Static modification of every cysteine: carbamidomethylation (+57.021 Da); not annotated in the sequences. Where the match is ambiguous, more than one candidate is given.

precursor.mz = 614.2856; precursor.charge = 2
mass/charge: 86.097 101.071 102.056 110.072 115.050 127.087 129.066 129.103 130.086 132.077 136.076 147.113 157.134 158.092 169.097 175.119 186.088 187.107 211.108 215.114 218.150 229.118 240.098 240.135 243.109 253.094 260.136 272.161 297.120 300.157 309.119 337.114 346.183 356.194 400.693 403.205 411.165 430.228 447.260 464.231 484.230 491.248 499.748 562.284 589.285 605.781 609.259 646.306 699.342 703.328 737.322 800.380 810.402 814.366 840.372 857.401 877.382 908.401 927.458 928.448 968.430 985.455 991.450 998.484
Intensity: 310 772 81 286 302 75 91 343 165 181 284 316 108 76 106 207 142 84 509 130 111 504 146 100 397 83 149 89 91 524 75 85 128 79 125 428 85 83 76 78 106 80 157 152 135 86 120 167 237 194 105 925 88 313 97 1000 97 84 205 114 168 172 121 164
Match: GGQQGPGGWGGGGR - very strong
Mass error: +2.1 ppm; Share of listed intensity explained: 42%; Cleavages seen: 10 of 13; Residues whose order the peaks leave open: none
Identified fragments:
101.071 → Imm-Q
115.050 → b2
158.092 → y1-17
175.119 → y1
215.114 → a3
243.109 → b3
346.183 → y4
400.693 → y9^2+
403.205 → y5
411.165 → b5-17
589.285 → y6
646.306 → y7
703.328 → y8
800.380 → y9
840.372 → y10-17
857.401 → y10
968.430 → y11-17
985.455 → y11

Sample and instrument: Digest: trypsin. Fragmentation | HCD.